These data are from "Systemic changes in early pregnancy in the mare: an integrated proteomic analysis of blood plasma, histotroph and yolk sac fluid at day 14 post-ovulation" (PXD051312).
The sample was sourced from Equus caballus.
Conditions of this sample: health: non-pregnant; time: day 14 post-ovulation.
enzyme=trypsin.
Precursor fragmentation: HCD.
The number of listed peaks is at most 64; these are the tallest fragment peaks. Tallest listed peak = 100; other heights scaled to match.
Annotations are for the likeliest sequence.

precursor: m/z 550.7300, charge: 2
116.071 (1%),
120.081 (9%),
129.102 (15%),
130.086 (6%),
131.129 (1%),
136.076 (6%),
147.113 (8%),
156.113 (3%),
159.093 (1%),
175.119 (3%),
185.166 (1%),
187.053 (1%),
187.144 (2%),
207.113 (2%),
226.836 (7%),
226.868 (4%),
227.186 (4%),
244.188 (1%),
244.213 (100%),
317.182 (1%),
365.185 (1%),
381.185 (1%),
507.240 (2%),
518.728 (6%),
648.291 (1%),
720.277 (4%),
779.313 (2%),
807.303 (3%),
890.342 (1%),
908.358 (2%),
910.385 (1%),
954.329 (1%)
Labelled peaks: 147.113 (y1+ +K); 381.185 (y3+ +SM[Oxidation]); 720.277 (b6+); 807.303 (b7+ +S); 954.329 (b8+ +M[Oxidation]); 129.102 (y1-H2O+); 130.086 (y1-NH3+); 317.182 (y3-CH4SO+); 890.342 (b8-CH4SO+); 187.053 (a2+); 779.313 (a7+); 518.728 (precursor-CH4SO++); 120.081 (imm. F)
Best candidate: C[Pyro-carbamidomethyl]ASFRDSM[Oxidation]K (0.30)
Measured neutral mass: 1099.445 Da